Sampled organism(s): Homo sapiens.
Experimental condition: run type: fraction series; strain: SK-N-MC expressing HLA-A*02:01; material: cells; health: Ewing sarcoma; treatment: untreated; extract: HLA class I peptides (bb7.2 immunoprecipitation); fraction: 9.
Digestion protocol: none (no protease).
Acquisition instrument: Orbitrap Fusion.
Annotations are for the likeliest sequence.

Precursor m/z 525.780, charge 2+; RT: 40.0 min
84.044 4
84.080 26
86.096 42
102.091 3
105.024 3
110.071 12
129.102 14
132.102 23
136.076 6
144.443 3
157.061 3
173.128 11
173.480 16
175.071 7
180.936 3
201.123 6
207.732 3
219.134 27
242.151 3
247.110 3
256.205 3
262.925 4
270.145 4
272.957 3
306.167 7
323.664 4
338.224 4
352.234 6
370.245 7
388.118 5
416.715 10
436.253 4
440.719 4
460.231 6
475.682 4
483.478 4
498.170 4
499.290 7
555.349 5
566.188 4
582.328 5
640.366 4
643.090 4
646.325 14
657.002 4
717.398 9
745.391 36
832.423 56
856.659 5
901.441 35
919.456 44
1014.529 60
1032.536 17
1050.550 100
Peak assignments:
ion	m/z
p	1050.550
b7	832.423
b8	919.456
immonium L/I	86.096
b6	745.391
b8-H2O	901.441
y2	219.134
immonium K-NH3	84.080
y1	132.102
b5	646.325
b7++	416.715
a6	717.398
internal SS	175.071
b3	370.245
y3	306.167
b4	499.290
y2-H2O	201.123
b3-H2O	352.234
b8++	460.231
b5-CH4SO	582.328
immonium E-H2O	84.044
b5++	323.664
internal SS-H2O	157.061
internal LQ	242.151
internal M[Oxidation]V	247.110
ID: KLQEM[Oxidation]VSSI (99%)
Chemical formula: C44H79N11O16S; Theoretical neutral mass: 1049.5427 Da; Protein match: Deubiquitinating protein VCPIP1 (VCPIP1, Q96JH7); Observed mass: 1049.545 Da; Residues whose order the peaks leave open: K1-Q3